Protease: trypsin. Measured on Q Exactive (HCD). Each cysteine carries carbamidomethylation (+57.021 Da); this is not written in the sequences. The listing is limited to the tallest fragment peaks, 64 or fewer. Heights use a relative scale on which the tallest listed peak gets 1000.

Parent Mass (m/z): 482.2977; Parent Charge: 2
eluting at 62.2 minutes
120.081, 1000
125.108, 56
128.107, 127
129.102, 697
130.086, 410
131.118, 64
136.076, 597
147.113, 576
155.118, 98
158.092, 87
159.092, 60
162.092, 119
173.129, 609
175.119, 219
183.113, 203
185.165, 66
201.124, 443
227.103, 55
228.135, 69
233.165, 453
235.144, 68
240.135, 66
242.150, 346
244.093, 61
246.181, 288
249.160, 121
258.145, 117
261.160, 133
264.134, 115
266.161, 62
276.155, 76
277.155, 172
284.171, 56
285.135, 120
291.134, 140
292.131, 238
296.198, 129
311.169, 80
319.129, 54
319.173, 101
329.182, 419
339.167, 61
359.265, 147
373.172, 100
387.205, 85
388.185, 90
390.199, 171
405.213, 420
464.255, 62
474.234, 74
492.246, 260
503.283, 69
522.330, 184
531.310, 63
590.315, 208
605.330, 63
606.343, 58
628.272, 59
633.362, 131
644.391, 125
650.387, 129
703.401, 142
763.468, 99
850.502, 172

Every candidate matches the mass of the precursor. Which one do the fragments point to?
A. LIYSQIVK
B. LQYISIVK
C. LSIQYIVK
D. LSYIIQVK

C, LSIQYIVK.

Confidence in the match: confident, 99%
Identified fragments: {"129.102": "y1-H2O+", "130.086": "y1-NH3+", "136.076": "imm(Y)", "147.113": "y1+", "173.129": "a2+", "183.113": "b2-H2O+", "201.124": "b2+", "246.181": "y2+", "296.198": "b3-H2O+", "311.169": "int(SIQ-H2O)", "329.182": "int(SIQ)", "359.265": "y3+", "405.213": "int(IQY)", "492.246": "int(SIQY)", "522.330": "y4+", "605.330": "b5+", "633.362": "y5-NH3+", "650.387": "y5+", "763.468": "y6+", "850.502": "y7+"}